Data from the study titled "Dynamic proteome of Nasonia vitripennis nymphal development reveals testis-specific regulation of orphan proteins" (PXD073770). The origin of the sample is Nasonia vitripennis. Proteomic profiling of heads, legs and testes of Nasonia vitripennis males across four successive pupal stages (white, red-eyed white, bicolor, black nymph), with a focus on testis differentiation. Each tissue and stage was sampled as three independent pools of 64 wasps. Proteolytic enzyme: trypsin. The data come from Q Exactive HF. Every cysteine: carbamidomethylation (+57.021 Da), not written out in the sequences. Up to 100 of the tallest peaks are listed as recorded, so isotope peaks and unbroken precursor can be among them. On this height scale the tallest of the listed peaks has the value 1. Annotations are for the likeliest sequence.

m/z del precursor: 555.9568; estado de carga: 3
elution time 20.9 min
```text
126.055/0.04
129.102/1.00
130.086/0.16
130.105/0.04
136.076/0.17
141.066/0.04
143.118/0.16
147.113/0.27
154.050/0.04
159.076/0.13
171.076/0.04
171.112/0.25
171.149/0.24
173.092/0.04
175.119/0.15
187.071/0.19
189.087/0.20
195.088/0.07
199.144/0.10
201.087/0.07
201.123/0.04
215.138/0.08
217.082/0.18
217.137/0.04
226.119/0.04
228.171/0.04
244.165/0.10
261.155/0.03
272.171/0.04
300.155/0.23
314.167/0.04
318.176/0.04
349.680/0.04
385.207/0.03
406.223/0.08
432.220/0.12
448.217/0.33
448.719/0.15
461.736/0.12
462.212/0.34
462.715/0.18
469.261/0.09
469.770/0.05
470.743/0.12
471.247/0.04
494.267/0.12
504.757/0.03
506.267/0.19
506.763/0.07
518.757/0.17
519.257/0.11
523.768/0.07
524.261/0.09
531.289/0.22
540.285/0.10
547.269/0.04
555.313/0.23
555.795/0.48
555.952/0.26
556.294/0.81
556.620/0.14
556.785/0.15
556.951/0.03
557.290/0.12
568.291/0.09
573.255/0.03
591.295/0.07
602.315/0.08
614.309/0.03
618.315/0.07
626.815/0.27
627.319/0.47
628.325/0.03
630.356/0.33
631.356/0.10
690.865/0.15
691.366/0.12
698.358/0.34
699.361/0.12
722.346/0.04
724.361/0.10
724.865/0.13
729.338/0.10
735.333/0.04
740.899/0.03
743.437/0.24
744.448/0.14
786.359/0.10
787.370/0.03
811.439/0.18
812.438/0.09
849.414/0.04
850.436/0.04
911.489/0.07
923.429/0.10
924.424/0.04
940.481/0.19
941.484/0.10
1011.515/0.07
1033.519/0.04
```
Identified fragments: 129.10 is y1-H2O, 462.21 is b9²⁺, 630.36 is y6, 626.82 is y12²⁺, 147.11 is y1, 555.95 is precursor³⁺, 743.44 is y7, 531.29 is y5, 187.07 is b2, 462.72 is b9²⁺ iso1, 518.76 is b10²⁺, 130.09 is y1-NH3, 690.87 is y13²⁺, 159.08 is a2, 432.22 is y4, 691.37 is y13²⁺ iso1, 519.26 is b10²⁺ iso1, 631.36 is y6 iso1, 729.34 is b7, 923.43 is b9, 786.36 is b8, 568.29 is b11²⁺, 469.26 is y9²⁺, 591.30 is y11²⁺, 318.18 is y3, 130.11 is y1-H2O iso1, 614.31 is b6, 261.16 is y2
Top candidate: GEVKAEDGHLVVNGNK
Confidence in the match: almost certain
Modified residues: none
Matched intensity: 37%
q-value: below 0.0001
Species: Nasonia vitripennis